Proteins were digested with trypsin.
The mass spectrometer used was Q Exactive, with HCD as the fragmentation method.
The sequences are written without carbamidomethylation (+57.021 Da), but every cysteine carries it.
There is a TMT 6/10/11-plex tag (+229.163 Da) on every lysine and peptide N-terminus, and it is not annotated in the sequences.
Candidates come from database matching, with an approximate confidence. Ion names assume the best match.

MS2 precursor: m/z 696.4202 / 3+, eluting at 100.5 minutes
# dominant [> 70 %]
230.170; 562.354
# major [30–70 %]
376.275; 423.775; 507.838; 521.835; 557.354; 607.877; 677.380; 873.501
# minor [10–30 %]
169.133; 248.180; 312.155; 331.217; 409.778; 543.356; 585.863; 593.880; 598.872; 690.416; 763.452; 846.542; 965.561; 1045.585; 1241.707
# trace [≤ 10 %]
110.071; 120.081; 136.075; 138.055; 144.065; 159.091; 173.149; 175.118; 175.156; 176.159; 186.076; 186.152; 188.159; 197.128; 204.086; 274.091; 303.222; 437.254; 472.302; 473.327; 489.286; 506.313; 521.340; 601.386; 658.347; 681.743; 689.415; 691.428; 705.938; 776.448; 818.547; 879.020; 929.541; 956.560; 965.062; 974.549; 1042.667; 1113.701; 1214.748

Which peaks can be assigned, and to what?
Imm-W (159.091), internal PV-CO (169.133), internal PV (197.128), intact tag (230.170), a1 (303.222), internal PVD (312.155), b1 (331.217), y1 (376.275), b4++ (423.775), y5++ (437.254), b5++ (472.302), b3 (489.286), b6++ (521.835), b7++ (557.354), y2 (562.354), b8-H2O++ (598.872), b8++ (607.877), y3 (677.380), p-H2O+++ (690.416), b10++ (705.938), b11++ (763.452), y4 (776.448), a4 (818.547), b4 (846.542), y5 (873.501), y12++ (879.020), y6 (974.549), b6 (1042.667), y7 (1045.585), b7 (1113.701), b8 (1214.748), y9 (1241.707)

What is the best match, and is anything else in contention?
TGTKPVATPVDWK
Certainty: 99%

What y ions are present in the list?
y1, y2, y3, y4, y5, y6, y7, y9 and y12.

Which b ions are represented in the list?
b1, b3, b4, b5, b6, b7, b8, b10 and b11.